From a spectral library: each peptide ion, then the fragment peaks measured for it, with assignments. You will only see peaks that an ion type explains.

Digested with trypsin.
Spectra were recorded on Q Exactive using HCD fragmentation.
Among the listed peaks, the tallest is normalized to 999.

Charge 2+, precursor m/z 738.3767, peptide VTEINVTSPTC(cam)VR
102.055/141(imm E) 173.128/485(a2) 175.118/236(y1) 183.112/574(b2-H2O) 185.091/67(internal-SP)
186.123/188(internal-NV-CO) 201.123/343(b2) 203.102/46(internal-TE-CO) 213.086/97(internal-TE-H2O) 214.118/149(internal-NV)
215.138/238(internal-EI-CO) 225.122/63(internal-EI-H2O) 228.134/146(internal-IN) 231.097/246(internal-TE) 243.133/73(internal-EI)
297.154/54(internal-NVT-H2O) 312.154/600(b3-H2O) 315.167/55(internal-NVT) 327.202/73(internal-INV) 330.163/224(b3)
339.167/82(internal-EIN-H2O) 344.180/108(internal-TEI) 357.174/68(internal-EIN) 417.186/60(y3-NH3) 540.266/77(b5-NH3)
557.287/109(b5) 615.290/79(y5-NH3) 632.315/337(y5) 719.347/381(y6) 820.395/999(y7)
919.461/261(y8) 1033.505/501(y9)
Confidence: 99%

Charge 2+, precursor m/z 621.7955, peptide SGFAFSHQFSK
101.071/39(imm Q) 110.071/164(imm H) 117.066/42(a2) 120.081/999(imm F) 129.102/210(y1-H2O)
130.086/81(y1-NH3) 145.060/41(b2) 147.112/116(y1) 177.102/50(internal-GF-CO) 191.116/76(internal-FA-CO)
205.097/34(internal-GF) 219.112/53(internal-FA) 225.097/53(internal-SH) 234.144/93(y2) 266.124/78(internal-HQ)
276.134/36(internal-QF) 292.128/247(b3) 353.155/76(internal-SHQ) 363.164/75(b4) 381.212/35(y3)
440.718/43(y7²⁺) 476.235/43(y8²⁺) 491.256/30(y4-H2O) 492.242/38(y4-NH3) 500.223/49(internal-FSHQ)
509.269/49(y4) 549.770/28(y9²⁺) 613.280/39(parent-NH3²⁺) 646.328/59(y5) 733.358/125(y6)
880.427/134(y7) 951.468/70(y8)
Confidence: 99%

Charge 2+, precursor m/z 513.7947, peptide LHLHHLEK
102.055/29(imm E) 110.071/542(imm H) 129.102/330(y1-H2O) 130.086/187(y1-NH3) 147.112/238(y1)
223.154/303(a2) 247.129/32(internal-HH-CO) 251.149/999(b2) 258.143/156(y2-H2O) 275.124/136(internal-HH)
276.154/95(y2) 319.678/73(b5²⁺) 346.224/28(b3-H2O) 362.181/58(internal-HLE-H2O) 364.232/173(b3)
376.220/25(b6²⁺) 380.192/39(internal-HLE) 388.207/196(internal-HLH) 448.245/23(y7-H2O²⁺) 457.252/166(y7²⁺)
473.295/37(a4) 501.293/91(b4) 517.248/30(internal-HHLE) 525.265/26(internal-HLHH) 526.297/166(y4)
610.354/58(a5) 638.351/76(b5) 645.341/27(y5-H2O) 663.353/147(y5) 751.436/31(b6)
776.441/191(y6)
Confidence: 99%

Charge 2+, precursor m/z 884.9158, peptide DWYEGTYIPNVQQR
136.075/268(imm Y) 159.091/161(imm W) 175.118/80(y1) 212.102/44(internal-PN) 265.118/67(internal-TY)
274.118/412(a2) 284.102/123(b2-H2O) 293.112/125(internal-YE) 302.113/421(b2) 303.176/34(y2)
311.171/34(internal-PNV) 431.234/79(y3) 465.173/73(b3) 594.220/33(b4) 644.347/27(y5)
724.367/46(y6-NH3) 734.265/31(b6-H2O) 741.397/999(y6) 752.283/23(b6) 854.479/186(y7)
876.396/36(parent-NH3²⁺) 897.334/21(b7-H2O) 1017.550/99(y8) 1118.583/34(y9) 1175.619/130(y10)
Confidence: 99%